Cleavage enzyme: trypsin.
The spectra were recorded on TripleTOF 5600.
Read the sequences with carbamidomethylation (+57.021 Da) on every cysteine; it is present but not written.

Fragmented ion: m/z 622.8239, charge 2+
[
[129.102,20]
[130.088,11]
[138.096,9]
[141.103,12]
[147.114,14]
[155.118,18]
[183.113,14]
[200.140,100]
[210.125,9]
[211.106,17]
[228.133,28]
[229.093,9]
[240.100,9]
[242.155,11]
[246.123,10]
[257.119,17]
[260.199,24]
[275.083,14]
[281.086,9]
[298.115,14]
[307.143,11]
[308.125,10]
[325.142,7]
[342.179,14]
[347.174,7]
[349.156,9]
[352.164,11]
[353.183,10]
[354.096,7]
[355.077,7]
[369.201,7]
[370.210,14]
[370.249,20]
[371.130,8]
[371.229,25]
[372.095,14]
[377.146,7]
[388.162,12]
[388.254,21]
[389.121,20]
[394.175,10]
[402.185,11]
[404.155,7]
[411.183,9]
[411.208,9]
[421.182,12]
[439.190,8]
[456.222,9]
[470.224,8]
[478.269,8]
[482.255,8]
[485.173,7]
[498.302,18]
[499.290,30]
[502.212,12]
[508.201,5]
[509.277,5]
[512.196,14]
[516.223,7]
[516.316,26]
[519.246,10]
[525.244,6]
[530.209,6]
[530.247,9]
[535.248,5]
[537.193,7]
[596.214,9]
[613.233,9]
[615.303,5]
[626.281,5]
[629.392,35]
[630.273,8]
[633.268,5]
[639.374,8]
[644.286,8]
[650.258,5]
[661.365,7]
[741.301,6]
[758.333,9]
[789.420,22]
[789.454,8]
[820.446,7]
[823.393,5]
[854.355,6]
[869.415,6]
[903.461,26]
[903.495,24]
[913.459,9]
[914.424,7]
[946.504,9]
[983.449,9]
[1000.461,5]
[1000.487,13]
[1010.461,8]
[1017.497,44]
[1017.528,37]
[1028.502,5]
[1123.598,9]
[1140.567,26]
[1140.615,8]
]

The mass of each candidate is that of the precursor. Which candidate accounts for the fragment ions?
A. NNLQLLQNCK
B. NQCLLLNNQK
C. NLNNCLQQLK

C - NLNNCLQQLK.

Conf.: 99%
Ions assigned: 129.102 y1-H2O, 130.088 y1-NH3, 147.114 y1, 200.140 a2, 210.125 b2-H2O, 211.106 b2-NH3, 228.133 b2, 260.199 y2, 342.179 b3, 370.210 int. LQQ, 370.249 y3-H2O, 371.229 y3-NH3, 388.254 y3, 439.190 b4-NH3, 456.222 b4, 498.302 y4-H2O, 499.290 y4-NH3, 502.212 int. LNNC, 516.223 int. NCLQ, 516.316 y4, 629.392 y5, 789.420 y6, 903.461 y7, 1000.487 y8-NH3, 1017.528 y8